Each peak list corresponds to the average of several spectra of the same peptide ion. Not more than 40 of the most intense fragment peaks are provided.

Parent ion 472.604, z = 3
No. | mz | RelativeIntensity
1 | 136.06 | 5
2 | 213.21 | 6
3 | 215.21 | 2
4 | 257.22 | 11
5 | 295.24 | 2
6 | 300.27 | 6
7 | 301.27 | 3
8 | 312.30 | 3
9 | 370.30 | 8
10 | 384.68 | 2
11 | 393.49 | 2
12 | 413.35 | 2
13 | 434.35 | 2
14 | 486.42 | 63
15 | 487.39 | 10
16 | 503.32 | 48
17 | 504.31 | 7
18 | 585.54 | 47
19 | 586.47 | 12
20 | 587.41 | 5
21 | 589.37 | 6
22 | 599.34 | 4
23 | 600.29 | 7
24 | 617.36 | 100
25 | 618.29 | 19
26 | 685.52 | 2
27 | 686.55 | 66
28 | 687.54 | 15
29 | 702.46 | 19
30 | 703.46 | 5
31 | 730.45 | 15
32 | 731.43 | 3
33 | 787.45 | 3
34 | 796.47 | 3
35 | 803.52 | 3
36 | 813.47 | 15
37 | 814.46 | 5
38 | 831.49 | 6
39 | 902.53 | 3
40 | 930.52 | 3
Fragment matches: y4 486.42; y5 +V 585.54; y6 +T 686.55; b5 503.32; b6 +N 617.36; b7 +I 730.45; b8 +T 831.49; b9 +V 930.52; y2-17 257.22; b6-18 599.34; b6-17 600.29; b6-18^2+ 300.27; b8-18 813.47; a7 702.46; y4 13C 487.39; b5 13C 504.31; y5 13C 586.47; b6 13C 618.29; y6 13C 687.54; b7 13C 731.43
Interpretation: RGSSDNITVVIVR (confidence 0.99)
PTMs: none; Elemental formula: C59H106N20O20; Explained intensity: 86%; Bond coverage: 5 of 12

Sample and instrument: Species: Zea mays. Peptide fragmentation: HCD. Fragments were measured at unit resolution, so match them within 0.5 m/z.